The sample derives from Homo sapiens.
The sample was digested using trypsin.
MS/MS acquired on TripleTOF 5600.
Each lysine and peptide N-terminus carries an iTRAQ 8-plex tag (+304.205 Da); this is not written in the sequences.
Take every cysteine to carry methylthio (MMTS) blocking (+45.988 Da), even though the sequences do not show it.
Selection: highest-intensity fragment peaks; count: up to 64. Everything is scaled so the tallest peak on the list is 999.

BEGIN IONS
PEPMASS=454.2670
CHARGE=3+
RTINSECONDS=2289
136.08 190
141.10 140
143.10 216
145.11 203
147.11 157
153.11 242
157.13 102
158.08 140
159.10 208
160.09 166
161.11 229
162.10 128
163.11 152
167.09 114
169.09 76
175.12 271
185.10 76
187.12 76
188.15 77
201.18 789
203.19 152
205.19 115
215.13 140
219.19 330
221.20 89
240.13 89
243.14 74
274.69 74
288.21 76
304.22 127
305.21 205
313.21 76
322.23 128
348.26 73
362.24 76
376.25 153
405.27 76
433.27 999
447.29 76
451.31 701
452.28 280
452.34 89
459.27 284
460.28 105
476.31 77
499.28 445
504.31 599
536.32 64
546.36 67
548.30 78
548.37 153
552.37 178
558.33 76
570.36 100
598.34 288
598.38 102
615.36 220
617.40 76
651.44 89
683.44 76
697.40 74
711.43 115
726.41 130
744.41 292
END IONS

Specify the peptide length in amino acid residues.
Residue count: 10.

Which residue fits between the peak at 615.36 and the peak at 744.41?
The gap equals 129.05 and corresponds to glutamate (E), which has a residue mass of 129.04.

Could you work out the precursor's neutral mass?
Mass (neutral) 1359.779 Da, computed as (m/z − 1.00728) × 3.

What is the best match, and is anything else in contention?
QAIEGVGNLR (confident)

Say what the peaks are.
y1 175.12, tag ion 305.21, b1 433.27, y4 459.27, a2 476.31, b2 504.31, y5 558.33, y6-NH3 598.34, y6 615.36, b3 617.40, y7 744.41

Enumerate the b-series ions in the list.
b1, b2 and b3.